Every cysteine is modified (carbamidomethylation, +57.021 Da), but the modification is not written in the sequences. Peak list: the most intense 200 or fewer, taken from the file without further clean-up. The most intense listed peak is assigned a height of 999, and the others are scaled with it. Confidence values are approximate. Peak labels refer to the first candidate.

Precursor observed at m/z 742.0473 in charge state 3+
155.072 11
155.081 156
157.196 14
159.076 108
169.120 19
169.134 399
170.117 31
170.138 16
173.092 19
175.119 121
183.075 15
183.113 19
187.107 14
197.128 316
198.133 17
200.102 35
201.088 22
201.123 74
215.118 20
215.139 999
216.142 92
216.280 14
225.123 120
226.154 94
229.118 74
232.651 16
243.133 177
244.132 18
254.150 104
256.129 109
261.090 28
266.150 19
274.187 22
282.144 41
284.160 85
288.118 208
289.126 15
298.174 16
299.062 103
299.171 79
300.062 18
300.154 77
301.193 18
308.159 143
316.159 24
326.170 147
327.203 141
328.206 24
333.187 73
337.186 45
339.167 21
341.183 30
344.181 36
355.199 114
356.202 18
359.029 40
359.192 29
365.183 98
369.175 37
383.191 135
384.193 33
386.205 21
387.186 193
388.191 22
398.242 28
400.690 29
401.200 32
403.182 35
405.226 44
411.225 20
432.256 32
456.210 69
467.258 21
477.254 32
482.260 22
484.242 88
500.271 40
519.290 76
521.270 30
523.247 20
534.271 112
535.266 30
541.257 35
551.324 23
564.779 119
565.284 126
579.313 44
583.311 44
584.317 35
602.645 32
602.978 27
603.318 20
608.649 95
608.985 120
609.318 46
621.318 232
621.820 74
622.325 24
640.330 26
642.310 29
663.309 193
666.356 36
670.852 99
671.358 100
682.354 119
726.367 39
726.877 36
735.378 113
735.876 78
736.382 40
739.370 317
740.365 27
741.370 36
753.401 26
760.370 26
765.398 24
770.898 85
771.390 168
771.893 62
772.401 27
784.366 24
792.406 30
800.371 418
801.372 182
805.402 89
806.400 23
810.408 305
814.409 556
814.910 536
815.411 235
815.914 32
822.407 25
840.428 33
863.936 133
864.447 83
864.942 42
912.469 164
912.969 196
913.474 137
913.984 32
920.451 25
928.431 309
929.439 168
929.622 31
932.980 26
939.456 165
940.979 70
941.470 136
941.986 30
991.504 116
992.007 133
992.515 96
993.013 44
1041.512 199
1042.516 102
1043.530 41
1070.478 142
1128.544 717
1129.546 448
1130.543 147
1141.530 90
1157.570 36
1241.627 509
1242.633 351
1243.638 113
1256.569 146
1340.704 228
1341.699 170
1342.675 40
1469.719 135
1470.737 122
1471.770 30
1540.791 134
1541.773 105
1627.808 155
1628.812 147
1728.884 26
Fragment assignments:
y1: 175.119
y2: 274.187
y3: 405.226
y4: 534.271
y5: 663.309
y6: 800.371
y6 2+: 400.690
y7: 928.431
y8: 1041.512
y9: 1128.544
y9 2+: 564.779
y10: 1241.627
y10 2+: 621.318
y11: 1340.704
y11 2+: 670.852
y12 2+: 735.378
y13: 1540.791
y13 2+: 770.898
y14: 1627.808
y14 2+: 814.409
y15 2+: 863.936
y16 2+: 912.469
y17 2+: 940.979
y18 2+: 991.504
b2: 243.133
b3: 344.181
b4: 401.200
y7-NH3 2+: 456.210
y12-H2O 2+: 726.367
y14-H2O 2+: 805.402
b2-H2O: 225.123
b3-H2O: 326.170
b4-H2O: 383.191
b6-H2O: 579.313
a2: 215.139
int GP: 155.081
int TG: 159.076
int PV-CO: 169.134
int AE-CO: 173.092
int AE-H2O: 183.075
int IS-H2O: 183.113
int VS: 187.107
int PV: 197.128
int AE: 201.088
int IS: 201.123
int EV: 229.118
int GPV: 254.150
int TGP: 256.129
int EM: 261.090
int PVS-H2O: 266.150
int AEV-H2O: 282.144
int PVS: 284.160
int SAE: 288.118
int AEV: 300.154
int GPVS: 341.183
int TGPV: 355.199
int VSAE: 387.186
int PVSAE: 484.242
int PVSAEV: 583.311
int PV-CO isotope: 170.138
int PV isotope: 198.133
a2 isotope: 216.142
int TGPV isotope: 356.202
b4-H2O isotope: 384.193
int VSAE isotope: 388.191
y9 2+ isotope: 565.284
int PVSAEV isotope: 584.317
y10 2+ isotope: 621.820
y10 2+ 2nd isotope: 622.325
y11 2+ isotope: 671.358
y12 2+ isotope: 735.876
y12 2+ 2nd isotope: 736.382
y6 isotope: 801.372
y14 2+ isotope: 814.910
y14 2+ 2nd isotope: 815.411
y14 2+ 3rd isotope: 815.914
y16 2+ isotope: 912.969
y16 2+ 2nd isotope: 913.474
y7 isotope: 929.439
y18 2+ isotope: 992.007
y18 2+ 2nd isotope: 992.515
y18 2+ 3rd isotope: 993.013
y8 isotope: 1042.516
y9 isotope: 1129.546
y9 2nd isotope: 1130.543
y10 isotope: 1242.633
y10 2nd isotope: 1243.638
y11 isotope: 1341.699
y14 isotope: 1628.812
Match: EITGPVSAEVISLQHEEMVR 99%
Modifications: none; Chemical formula: C95H158N26O33S; Matched intensity: 73%; Backbone bonds with an ion: 18 of 19; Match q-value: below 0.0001; Protein match: Probable transaldolase (tal, Q6MRM6); Protein's organism: Bdellovibrio bacteriovorus; Measured neutral mass: 2223.120 Da; Residues the ladder does not order: E1-I2

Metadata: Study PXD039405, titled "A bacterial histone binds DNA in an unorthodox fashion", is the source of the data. The sample: organism: Bdellovibrio bacteriovorus; material: cells; extract: whole cell extract; method: Q Exactive, HCD, 120 min gradient. Digest: trypsin. Note that fragmentation was by HCD.